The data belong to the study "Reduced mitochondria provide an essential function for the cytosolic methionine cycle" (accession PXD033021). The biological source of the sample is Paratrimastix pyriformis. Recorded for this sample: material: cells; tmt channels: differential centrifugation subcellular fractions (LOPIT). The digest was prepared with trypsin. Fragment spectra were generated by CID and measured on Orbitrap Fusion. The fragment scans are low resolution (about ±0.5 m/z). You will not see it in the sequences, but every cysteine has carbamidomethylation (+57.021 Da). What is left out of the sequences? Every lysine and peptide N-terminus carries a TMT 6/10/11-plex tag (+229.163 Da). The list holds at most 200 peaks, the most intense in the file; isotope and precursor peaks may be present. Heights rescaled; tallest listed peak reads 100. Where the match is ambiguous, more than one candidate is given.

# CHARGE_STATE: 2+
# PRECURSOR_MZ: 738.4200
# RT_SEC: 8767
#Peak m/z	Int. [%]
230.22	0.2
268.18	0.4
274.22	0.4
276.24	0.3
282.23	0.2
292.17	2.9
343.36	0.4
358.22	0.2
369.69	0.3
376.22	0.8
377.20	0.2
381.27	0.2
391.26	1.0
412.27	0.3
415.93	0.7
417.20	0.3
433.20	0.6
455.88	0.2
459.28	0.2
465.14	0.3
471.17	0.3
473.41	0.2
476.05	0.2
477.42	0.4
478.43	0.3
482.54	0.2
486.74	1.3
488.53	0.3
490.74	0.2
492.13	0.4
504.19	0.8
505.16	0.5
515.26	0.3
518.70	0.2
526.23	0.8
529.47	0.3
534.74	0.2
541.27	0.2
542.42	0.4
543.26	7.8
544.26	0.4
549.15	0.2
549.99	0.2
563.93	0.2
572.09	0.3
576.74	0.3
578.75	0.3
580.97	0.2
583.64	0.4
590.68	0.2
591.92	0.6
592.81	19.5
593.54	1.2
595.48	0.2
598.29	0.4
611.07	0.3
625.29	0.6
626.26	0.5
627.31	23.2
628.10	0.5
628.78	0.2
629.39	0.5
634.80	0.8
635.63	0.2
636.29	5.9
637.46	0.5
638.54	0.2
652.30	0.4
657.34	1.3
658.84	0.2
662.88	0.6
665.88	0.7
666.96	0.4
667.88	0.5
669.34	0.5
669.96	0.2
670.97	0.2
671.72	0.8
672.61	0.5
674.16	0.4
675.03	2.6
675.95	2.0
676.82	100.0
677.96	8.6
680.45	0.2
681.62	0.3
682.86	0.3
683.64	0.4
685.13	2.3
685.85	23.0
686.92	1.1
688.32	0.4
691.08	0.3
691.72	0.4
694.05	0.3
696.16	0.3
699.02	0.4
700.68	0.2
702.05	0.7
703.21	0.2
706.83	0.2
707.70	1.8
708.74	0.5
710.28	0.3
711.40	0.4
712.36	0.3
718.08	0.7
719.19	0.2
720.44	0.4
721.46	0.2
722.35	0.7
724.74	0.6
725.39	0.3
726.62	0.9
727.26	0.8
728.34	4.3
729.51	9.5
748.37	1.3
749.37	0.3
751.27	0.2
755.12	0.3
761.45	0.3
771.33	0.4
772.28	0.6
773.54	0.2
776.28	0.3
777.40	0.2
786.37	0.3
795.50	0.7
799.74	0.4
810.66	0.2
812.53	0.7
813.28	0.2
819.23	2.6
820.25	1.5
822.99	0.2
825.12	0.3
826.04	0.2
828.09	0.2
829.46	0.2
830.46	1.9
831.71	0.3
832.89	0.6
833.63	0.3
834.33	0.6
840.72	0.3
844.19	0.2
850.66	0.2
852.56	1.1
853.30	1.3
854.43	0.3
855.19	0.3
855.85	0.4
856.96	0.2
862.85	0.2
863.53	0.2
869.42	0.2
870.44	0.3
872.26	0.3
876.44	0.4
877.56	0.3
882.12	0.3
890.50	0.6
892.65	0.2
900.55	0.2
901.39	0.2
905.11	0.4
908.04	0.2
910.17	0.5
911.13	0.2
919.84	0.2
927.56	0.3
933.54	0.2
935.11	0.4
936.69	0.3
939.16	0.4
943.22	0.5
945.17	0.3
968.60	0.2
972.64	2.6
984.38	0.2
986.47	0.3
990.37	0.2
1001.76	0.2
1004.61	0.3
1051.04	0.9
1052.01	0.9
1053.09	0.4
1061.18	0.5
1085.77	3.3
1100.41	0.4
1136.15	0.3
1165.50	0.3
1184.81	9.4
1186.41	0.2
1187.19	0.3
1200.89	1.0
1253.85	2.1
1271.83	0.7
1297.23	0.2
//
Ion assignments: y3+ = 292.17, b5+ = 728.34, prec-H2O++ = 729.51, y8+ = 819.23, y8+ isotope = 820.25, b7+ = 972.64, b8+ = 1085.77, b9+ = 1184.81, b10-H2O+ = 1253.85
Plausible peptides:
* LQGEAPFLVSVS: 0.90
Modifications: only the fixed ones | Error: +1.4 ppm | Share of listed intensity explained: 12% | Cleavages seen: 5 of 11 | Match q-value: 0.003 | Organism: Paratrimastix pyriformis | Cleavage: one end was not made by the enzyme